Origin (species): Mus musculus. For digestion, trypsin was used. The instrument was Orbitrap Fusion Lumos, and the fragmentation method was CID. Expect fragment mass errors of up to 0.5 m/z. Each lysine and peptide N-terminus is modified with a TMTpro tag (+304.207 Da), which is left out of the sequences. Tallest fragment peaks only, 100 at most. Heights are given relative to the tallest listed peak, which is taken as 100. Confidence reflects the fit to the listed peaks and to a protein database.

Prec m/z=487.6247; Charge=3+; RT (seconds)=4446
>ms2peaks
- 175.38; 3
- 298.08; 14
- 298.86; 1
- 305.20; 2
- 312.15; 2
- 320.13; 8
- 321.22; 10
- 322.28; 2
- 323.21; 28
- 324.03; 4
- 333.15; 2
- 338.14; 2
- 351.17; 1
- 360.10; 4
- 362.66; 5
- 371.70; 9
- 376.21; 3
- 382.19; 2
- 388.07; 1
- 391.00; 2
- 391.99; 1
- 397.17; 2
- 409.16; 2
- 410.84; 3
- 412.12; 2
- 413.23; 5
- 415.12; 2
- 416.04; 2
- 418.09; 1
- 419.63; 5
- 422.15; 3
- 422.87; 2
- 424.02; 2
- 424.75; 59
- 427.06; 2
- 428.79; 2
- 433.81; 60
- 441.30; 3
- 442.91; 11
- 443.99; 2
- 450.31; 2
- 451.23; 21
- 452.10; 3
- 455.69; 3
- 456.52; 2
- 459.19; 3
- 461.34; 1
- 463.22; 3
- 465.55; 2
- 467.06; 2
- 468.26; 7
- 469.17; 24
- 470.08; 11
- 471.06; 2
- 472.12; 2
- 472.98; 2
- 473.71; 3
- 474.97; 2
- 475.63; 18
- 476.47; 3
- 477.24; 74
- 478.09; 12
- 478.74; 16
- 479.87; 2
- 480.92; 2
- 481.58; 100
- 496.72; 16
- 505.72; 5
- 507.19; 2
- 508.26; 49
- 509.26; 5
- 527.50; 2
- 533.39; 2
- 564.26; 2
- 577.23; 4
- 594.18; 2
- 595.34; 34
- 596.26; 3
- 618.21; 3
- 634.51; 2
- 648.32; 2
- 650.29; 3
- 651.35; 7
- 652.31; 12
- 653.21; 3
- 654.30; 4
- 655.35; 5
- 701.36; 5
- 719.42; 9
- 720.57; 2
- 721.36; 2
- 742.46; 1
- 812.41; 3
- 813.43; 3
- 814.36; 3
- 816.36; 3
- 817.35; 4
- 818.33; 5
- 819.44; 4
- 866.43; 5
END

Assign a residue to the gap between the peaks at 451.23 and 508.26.
Here the gap is 57.03, a match for glycine (G) with its residue mass of 57.02.

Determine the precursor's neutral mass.
1459.852 Da [(m/z − 1.00728) × 3].

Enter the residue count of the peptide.
It contains 8 residues.

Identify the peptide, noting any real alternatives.
  AIETFSGK (confidence 0.99)

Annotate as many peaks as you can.
  451.23 y1
  508.26 y2
  595.34 y3
  298.08 y3^2+
  371.70 y4^2+
  376.21 b1
  719.42 b4
  866.43 b5
  433.81 b5^2+
  477.24 b6^2+
  701.36 b4-18
  424.75 b5-18^2+
  496.72 b7-18^2+
  481.58 parent-18^3+
  452.10 y1 iso1
  509.26 y2 iso1
  596.26 y3 iso1
  720.57 b4 iso1